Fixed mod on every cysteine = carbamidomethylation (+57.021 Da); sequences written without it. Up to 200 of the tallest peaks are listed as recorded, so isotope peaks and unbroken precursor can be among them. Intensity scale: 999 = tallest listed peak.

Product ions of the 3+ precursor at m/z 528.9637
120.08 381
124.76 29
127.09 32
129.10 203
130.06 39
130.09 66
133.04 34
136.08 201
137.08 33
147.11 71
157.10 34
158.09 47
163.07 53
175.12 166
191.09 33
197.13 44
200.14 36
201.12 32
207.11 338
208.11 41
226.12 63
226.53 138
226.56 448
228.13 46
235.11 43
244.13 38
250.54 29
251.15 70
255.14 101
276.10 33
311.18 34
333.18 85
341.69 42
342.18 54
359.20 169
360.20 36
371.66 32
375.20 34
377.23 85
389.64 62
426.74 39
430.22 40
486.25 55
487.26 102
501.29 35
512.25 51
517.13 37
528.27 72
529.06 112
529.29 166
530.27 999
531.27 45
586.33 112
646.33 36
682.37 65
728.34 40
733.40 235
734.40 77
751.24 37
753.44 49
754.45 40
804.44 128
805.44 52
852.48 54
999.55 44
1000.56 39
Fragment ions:
175.12	y1 +R
359.20	y3 +PS
487.26	y4 +Q
244.13	y4++
586.33	y5 +V
733.40	y6 +F
804.44	y7 +A
682.37	b5
341.69	b5++
852.48	b7 +VA
426.74	b7++
999.55	b8 +F
158.09	y1-NH3
342.18	y3-NH3
333.18	b5-NH3++
375.20	int FVQ
120.08	imm. F
360.20	y3 iso1
734.40	y6 iso1
805.44	y7 iso1
1000.56	b8 iso1
Call: KRPWNVAFVQPSR
P(correct): 99%
Precursor mass error: +0.5 ppm
Explained intensity: 32%
Cleavages seen: 7 of 12
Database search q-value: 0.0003
Species: Fervidobacterium changbaicum
Precursor neutral mass: 1583.869 Da

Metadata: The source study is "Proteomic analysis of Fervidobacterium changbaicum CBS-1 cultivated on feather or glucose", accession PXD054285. Organism(s): Fervidobacterium changbaicum. Bead-beating protein extraction, short SDS-PAGE migration, single band excision, cysteine alkylation, trypsin digestion; Exploris 480 data-dependent acquisition, label-free spectral counting. Recorded for this sample: strain: CBS-1; genome: CP026721. Proteolysis was carried out with trypsin. Spectrometer: Orbitrap Exploris 480.